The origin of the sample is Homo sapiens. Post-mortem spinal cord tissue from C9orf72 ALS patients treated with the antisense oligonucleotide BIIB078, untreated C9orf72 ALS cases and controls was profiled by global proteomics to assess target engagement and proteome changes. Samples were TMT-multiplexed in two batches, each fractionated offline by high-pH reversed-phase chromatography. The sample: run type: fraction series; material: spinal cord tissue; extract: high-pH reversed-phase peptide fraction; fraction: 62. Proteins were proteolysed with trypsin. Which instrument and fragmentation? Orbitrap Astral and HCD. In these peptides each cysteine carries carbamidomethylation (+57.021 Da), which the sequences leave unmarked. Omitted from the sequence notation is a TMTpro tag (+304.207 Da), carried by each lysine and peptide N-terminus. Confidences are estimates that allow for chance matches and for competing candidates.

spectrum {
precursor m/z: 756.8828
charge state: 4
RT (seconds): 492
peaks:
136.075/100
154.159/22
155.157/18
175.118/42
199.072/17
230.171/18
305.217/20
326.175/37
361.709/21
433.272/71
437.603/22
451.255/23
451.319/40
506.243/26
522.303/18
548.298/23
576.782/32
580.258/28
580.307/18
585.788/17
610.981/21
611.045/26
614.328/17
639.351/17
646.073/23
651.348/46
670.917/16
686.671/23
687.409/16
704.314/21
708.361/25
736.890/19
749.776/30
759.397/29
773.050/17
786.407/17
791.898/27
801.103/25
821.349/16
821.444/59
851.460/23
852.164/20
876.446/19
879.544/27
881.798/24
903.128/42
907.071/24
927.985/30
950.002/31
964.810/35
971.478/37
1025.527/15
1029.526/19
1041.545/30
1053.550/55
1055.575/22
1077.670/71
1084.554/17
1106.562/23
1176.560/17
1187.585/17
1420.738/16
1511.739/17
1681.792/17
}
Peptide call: QM[Oxidation]AYENLNDKDQELGEYLAR, probability 99%
Modifications: oxidation on M2
Chemical formula: C118[13C]14H208N30[15N]4O44S
Intensity explained: 30%
Organism: Homo sapiens
Measured neutral mass: 3023.502 Da
Fragment ions:
136.075  Imm-Y
175.118  y1
326.175  y5^2
433.272  b1
522.303  y4
580.307  b2
651.348  b3
708.361  y6
821.444  y7
927.985  y13^2
1029.526  b12-NH3^2
1041.545  y15^2
1176.560  y10-NH3
1187.585  b15^2